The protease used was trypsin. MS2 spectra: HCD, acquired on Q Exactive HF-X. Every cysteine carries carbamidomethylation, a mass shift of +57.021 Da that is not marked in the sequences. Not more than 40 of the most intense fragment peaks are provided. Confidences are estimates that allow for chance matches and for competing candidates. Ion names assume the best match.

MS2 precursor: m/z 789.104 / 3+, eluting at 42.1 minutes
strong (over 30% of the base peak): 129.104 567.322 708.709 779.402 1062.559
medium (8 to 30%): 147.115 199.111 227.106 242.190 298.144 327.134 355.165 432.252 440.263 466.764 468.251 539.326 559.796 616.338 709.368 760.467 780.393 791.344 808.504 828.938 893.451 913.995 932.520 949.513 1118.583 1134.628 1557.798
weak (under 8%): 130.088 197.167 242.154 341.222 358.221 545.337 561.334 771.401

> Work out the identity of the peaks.
y1+ +K	147.115
y5+	561.334
y7+ +AK	760.467
y9+ +GD	932.520
y9++	466.764
y11+ +GE	1118.583
y11++	559.796
y12++ +L	616.338
y15+ +PND	1557.798
y15++	779.402
y16++ +V	828.938
y18++ +GI	913.995
y19++ +A	949.513
y21++ +PE	1062.559
y21+++	708.709
b2+ +KI	242.190
b5+ +PEA	539.326
b8+ +GIV	808.504
b11+ +PND	1134.628
y1-H2O+	129.104
y1-NH3+	130.088
PE-CO internal	199.111
PE internal	227.106
AGI internal	242.154
PEA internal	298.144
PND internal	327.134
AGIV internal	341.222
PEAG internal	355.165
PEAGI internal	468.251
PEAGIV internal	567.322

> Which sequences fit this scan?
KIPEAGIVPNDLGEGDAKTEAIK
Confidence in the match: 0.99